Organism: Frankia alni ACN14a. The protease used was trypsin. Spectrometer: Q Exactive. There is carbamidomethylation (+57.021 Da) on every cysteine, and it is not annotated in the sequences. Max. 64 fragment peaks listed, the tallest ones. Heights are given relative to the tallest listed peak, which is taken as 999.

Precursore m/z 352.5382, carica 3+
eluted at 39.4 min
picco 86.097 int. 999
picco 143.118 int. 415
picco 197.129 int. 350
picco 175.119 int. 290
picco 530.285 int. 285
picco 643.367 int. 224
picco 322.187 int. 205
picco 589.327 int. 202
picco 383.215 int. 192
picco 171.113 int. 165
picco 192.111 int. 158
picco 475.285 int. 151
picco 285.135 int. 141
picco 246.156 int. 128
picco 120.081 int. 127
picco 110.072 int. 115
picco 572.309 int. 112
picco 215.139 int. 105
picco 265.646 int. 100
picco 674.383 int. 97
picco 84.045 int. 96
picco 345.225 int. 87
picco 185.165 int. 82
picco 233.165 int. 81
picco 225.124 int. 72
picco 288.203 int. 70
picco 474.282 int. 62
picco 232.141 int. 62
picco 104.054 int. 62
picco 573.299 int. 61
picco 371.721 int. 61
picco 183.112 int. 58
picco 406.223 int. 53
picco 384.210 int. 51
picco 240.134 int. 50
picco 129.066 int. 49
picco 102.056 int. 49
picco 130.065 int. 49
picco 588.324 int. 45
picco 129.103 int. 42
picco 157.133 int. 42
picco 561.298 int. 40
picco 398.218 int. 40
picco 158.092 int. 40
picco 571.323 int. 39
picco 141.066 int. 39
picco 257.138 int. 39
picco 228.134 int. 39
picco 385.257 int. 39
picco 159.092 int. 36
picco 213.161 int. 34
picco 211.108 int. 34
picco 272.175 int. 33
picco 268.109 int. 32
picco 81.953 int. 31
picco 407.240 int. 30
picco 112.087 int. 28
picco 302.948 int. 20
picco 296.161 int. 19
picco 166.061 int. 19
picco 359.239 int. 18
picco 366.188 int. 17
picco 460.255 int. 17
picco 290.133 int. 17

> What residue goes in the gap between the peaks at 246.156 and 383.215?
The residue matching the gap of 137.059 is histidine (H), residue mass 137.059.

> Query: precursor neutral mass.
1054.593 Da, calculated as (m/z − 1.00728) × 3.

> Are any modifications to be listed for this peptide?
No, none.

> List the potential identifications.
ELAVLFHAR (almost certain, 99%)

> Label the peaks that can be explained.
Imm-E-H2O 84.045
Imm-L/I 86.097
a1+ 102.056
Imm-H 110.072
Imm-R-NH3 112.087
Imm-F 120.081
AV-CO internal 143.118
y1-NH3+ 158.092
AV internal 171.113
y1+ 175.119
VL-CO internal 185.165
y3++ 192.111
VL internal 213.161
a2+ 215.139
b2-H2O+ 225.124
y2+ 246.156
FH-CO internal 257.138
y4++ 265.646
FH internal 285.135
b3-H2O+ 296.161
y5++ 322.187
y3-NH3+ 366.188
y6++ 371.721
y3+ 383.215
LFH internal 398.218
y7++ 407.240
y4+ 530.285
y5+ 643.367
Probable co-eluting peptide: VFHLTDLGR (3+, m/z 353.20): y2+ 232.141, y3+ 345.225, y4+ 460.255, y5+ 561.298, y6+ 674.383